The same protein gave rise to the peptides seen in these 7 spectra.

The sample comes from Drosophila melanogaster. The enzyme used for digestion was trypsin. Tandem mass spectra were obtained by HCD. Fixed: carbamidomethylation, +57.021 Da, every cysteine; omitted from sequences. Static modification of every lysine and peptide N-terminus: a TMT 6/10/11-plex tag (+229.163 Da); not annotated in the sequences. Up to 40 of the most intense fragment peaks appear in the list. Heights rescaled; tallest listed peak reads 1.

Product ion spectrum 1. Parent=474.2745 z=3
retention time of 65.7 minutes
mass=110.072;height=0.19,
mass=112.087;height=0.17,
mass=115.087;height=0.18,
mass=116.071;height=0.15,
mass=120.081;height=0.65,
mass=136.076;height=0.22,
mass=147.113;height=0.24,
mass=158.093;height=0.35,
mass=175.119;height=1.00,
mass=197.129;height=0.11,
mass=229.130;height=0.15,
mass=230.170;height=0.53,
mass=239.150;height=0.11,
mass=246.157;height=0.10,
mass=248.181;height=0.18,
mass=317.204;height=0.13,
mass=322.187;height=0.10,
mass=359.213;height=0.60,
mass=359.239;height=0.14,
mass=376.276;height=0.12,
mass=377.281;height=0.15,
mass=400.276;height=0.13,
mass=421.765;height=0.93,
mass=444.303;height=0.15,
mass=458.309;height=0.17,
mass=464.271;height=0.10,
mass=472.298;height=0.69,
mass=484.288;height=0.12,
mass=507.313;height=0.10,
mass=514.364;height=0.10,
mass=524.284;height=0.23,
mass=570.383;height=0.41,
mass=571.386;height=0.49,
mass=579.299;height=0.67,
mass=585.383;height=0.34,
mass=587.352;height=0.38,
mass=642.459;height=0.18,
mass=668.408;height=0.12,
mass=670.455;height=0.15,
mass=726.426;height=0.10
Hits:
#1 SFDVREVIAR (99%)
Identified fragments:
y1: 175.119
y7++: 421.765
b3: 579.299
imm(F): 120.081
intact tag: 230.170
y5: 587.352
y1-NH3: 158.093
imm(R-NH3): 112.087
y4: 458.309
y2-NH3: 229.130
y3: 359.239
b1: 317.204
int(VREV): 484.288
y2: 246.157
y6-NH3: 726.426
b2: 464.271

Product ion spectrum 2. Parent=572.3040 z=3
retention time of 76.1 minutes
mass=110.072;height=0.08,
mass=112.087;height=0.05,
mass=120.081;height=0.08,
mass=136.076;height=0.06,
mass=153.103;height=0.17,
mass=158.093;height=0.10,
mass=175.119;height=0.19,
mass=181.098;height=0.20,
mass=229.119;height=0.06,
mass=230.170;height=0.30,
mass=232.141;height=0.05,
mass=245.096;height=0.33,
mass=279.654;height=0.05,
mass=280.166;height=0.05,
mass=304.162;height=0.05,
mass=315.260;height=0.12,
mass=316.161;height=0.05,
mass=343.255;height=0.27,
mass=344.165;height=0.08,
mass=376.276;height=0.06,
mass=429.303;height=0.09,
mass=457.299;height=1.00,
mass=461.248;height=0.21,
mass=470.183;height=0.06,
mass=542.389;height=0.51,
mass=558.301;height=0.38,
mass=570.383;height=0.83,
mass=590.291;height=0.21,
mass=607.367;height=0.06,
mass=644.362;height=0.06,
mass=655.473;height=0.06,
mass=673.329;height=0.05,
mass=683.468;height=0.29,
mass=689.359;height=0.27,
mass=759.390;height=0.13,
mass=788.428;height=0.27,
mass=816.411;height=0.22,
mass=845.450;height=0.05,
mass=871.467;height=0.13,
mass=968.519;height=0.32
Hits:
#1 LWDDGIIDPANTR (99%)
Identified fragments:
y5: 558.301
intact tag: 230.170
b1: 343.255
b5: 816.411
y4: 461.248
y1: 175.119
b4: 759.390
a1: 315.260
y1-NH3: 158.093
b3: 644.362
y5++: 279.654
imm(R-NH3): 112.087
y6: 673.329

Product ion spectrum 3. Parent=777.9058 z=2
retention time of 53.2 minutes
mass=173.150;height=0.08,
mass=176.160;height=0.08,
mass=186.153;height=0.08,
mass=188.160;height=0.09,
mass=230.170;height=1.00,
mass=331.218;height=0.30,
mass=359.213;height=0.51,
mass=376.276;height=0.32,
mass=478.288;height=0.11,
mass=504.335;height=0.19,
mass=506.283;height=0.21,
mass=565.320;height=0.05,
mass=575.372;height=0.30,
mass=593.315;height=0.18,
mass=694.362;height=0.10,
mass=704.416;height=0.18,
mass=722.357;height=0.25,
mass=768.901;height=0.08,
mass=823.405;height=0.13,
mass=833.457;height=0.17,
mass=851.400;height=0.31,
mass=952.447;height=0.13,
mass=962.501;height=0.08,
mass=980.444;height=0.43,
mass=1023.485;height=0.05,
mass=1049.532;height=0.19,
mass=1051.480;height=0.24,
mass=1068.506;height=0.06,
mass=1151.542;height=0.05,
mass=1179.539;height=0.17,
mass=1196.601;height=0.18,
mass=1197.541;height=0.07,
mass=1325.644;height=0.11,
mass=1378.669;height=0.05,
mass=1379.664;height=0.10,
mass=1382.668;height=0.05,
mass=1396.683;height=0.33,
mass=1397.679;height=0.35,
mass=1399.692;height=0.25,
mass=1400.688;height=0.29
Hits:
#1 EFSEEEAQK (99%)
Identified fragments:
intact tag: 230.170
b1: 359.213
b6: 980.444
y1: 376.276
b5: 851.400
y3: 575.372
a1: 331.218
b4: 722.357
b7: 1051.480
b2: 506.283
y2: 504.335
y7: 1049.532
b3: 593.315
y8: 1196.601
y4: 704.416
b8: 1179.539
y5: 833.457
a5: 823.405
a6: 952.447
a2: 478.288
a4: 694.362
y6: 962.501
prec-H2O++: 768.901
a3: 565.320
a7: 1023.485
a8: 1151.542

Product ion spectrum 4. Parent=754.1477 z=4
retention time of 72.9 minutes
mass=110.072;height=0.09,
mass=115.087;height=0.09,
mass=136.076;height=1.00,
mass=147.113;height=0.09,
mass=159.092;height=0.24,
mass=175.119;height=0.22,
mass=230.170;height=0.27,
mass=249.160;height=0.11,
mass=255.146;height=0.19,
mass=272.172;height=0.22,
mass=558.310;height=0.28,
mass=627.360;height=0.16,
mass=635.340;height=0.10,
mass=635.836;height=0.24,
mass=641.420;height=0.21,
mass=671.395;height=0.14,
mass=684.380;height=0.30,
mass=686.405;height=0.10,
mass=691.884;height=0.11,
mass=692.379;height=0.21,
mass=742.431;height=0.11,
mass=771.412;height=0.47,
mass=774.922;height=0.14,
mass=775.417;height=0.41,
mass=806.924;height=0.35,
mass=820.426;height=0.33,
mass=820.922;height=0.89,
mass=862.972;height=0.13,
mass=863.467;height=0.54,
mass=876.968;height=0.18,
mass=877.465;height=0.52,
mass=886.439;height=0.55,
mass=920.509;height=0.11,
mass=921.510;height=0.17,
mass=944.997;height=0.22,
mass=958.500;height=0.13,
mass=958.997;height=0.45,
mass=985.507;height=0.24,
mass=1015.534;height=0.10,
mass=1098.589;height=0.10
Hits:
#1 AQEIAQENRLPCIYLVDSGGANLPR (99%)
Identified fragments:
imm(Y): 136.076
y9: 886.439
y8: 771.412
b12++: 820.426
y7: 684.380
b3: 558.310
intact tag: 230.170
y10: 985.507
y2: 272.172
y1: 175.119
y2-NH3: 255.146
b13++: 876.968
y6: 627.360
b4: 671.395
b14++: 958.500
b10++: 691.884
b5: 742.431
b9++: 635.340
y11: 1098.589

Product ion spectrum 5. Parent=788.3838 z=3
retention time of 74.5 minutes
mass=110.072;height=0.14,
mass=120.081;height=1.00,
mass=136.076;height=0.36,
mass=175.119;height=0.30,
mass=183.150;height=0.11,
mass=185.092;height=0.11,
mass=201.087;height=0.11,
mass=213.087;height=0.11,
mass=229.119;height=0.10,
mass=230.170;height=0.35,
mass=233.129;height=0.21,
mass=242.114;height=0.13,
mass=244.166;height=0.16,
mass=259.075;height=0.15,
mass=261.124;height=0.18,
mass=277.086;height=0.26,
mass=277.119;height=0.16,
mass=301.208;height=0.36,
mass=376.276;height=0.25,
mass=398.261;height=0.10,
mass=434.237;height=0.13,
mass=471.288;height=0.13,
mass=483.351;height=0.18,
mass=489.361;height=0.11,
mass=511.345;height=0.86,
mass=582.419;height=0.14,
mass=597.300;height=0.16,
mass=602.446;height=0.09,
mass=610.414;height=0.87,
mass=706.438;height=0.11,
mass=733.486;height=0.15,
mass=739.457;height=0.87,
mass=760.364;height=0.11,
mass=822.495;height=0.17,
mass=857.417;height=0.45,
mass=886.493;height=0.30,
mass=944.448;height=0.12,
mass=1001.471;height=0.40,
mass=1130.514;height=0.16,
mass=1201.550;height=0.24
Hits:
#1 APIVEM(+15.99)FEAEGSPYYSTAR (99%)
Identified fragments:
imm(F): 120.081
b5: 739.457
b4: 610.414
b3: 511.345
y7: 857.417
y9: 1001.471
imm(Y): 136.076
b1: 301.208
intact tag: 230.170
y1: 175.119
b6: 886.493
int(EM(+15.99)): 277.086
y11: 1201.550
int(PY-CO): 233.129
a3: 483.351
int(PY): 261.124
b6-CH4SO: 822.495
y5: 597.300
y10: 1130.514
int(FE): 277.119
int(EM(+15.99)-H2O): 259.075
a4: 582.419
y4: 434.237
int(GSP): 242.114
y8: 944.448
y6: 760.364
int(EA): 201.087
int(SP): 185.092
b2: 398.261
int(VE): 229.119

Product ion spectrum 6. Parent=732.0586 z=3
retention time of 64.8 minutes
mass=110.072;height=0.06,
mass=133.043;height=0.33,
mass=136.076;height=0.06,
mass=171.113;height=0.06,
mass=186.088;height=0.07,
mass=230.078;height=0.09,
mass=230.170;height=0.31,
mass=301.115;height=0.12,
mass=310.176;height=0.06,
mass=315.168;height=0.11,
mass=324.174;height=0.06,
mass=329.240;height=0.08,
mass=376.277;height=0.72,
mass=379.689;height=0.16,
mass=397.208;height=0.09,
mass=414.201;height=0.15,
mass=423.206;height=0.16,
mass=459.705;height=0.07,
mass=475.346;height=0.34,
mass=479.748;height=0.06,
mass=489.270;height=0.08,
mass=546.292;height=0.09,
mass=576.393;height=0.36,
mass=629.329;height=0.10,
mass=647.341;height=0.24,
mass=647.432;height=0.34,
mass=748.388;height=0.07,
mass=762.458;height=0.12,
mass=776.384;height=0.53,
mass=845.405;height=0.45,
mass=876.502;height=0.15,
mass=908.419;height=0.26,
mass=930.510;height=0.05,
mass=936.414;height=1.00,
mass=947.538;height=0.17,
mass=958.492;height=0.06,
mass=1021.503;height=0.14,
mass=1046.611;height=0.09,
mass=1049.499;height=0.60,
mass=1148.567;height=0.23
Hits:
#1 VCGTECLVVANDATVK (99%)
Identified fragments:
b6: 936.414
y1: 376.277
b7: 1049.499
b5: 776.384
y3: 576.393
y2: 475.346
y4: 647.432
imm(C(cam)): 133.043
intact tag: 230.170
a6: 908.419
b4: 647.341
b8: 1148.567
y7: 947.538
y6: 876.502
a7: 1021.503
y5: 762.458
int(AND): 301.115
b4-H2O: 629.329
b3: 546.292
int(ND): 230.078
y8: 1046.611
b1: 329.240
b2: 489.270
a5: 748.388
int(AN): 186.088
int(VA): 171.113
y7-NH3: 930.510

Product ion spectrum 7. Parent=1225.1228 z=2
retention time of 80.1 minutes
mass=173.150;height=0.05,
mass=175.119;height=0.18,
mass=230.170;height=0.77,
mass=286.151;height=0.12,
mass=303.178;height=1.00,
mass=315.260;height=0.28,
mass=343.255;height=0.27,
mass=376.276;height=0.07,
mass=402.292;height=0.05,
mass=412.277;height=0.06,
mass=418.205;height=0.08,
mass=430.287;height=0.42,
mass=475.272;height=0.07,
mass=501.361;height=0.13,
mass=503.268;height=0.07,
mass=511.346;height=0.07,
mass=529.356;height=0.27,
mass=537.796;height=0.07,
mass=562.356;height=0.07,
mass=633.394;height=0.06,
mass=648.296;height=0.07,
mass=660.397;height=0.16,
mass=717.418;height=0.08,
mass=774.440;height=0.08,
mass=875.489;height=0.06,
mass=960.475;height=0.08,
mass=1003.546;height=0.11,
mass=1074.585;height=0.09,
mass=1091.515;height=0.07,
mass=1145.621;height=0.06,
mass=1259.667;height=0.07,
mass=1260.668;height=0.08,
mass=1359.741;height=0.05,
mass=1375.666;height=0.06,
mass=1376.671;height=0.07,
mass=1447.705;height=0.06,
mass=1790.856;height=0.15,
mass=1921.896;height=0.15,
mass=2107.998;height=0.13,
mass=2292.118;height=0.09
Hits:
#1 ISVMGGTQAANVMAQITEDQR (99%)
Identified fragments:
y2: 303.178
intact tag: 230.170
b2: 430.287
a1: 315.260
b1: 343.255
b3: 529.356
y1: 175.119
b4: 660.397
a3: 501.361
y2-NH3: 286.151
b8: 1003.546
b9: 1074.585
b5: 717.418
y8: 960.475
b6: 774.440
b11 isotope: 1260.668
y3: 418.205
y9: 1091.515
y12 isotope: 1376.671
y5: 648.296
b11: 1259.667
b3-H2O: 511.346
y12: 1375.666
b7: 875.489
b2-H2O: 412.277
b10: 1145.621
a2: 402.292

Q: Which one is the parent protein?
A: Probable methylcrotonoyl-CoA carboxylase beta chain, mitochondrial (Mccc2, Q9V9A7).

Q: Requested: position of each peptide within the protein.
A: VCGTECLVVANDATVK (125-140), AQEIAQENRLPCIYLVDSGGANLPR (155-179), SFDVREVIAR (343-352), ISVMGGTQAANVMAQITEDQR (485-505), EFSEEEAQK (511-519), APIVEMFEAEGSPYYSTAR (522-540), LWDDGIIDPANTR (541-553).

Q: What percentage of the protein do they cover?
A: 113 of the 578 residues, or 20%.